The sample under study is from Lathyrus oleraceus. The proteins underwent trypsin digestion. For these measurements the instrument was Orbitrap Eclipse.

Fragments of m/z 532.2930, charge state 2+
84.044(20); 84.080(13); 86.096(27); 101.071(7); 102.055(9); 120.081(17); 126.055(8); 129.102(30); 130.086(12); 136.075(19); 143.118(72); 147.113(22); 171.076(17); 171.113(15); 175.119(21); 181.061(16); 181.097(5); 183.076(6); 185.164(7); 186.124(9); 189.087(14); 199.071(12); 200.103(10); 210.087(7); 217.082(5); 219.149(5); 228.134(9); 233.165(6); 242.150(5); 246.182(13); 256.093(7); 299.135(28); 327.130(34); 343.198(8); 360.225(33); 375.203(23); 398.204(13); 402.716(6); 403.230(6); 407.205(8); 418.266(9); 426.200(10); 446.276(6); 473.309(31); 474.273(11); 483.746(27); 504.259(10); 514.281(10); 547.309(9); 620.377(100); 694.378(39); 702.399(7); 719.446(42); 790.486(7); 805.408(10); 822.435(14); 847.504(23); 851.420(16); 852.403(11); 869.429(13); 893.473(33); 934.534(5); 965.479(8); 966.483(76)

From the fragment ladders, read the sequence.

The neutral mass is 1062.571 Da for the 2+ precursor at m/z 532.2930.

y ladder (C-terminus first), start = water + proton (19.018):
y1 147.113: +128.095 = K
y2 246.182: +99.069 = V
y3 360.225: +114.043 = N
y4 473.309: +113.084 = L/I
y5 620.377: +147.068 = F
y6 719.446: +99.069 = V
y7 790.486: +71.040 = A
y8 847.504: +57.018 = G
y9 934.534: +87.030 = S
Interval from the last y ion to the full peptide (MH+): 129.04 = E

The peptide ESGAVFINVK is the match, with a theoretical mass of 1062.571 Da. The ladders do not distinguish L from I.

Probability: 99%
Annotation:
620.377: y5
719.446: y6
327.130: b4-H2O
360.225: y3
473.309: y4
129.102: y1-H2O
86.096: immonium L/I
847.504: y8
375.203: int(FIN)
147.113: y1
84.044: immonium E-H2O
120.081: immonium F
189.087: a2
84.080: immonium K-NH3
246.182: y2
199.071: b2-H2O
130.086: y1-NH3
474.273: int(VFIN)
426.200: b5-H2O
102.055: a1
228.134: int(GAV)
343.198: y3-NH3
790.486: y7
256.093: b3-H2O
934.534: y9
217.082: b2
Another precursor seems to contribute: GIAQFETAVK (2+, m/z 532.29): b2 171.113, b3 242.150, y4 418.266, y5 547.309, y6 694.378, y7 822.435, y8 893.473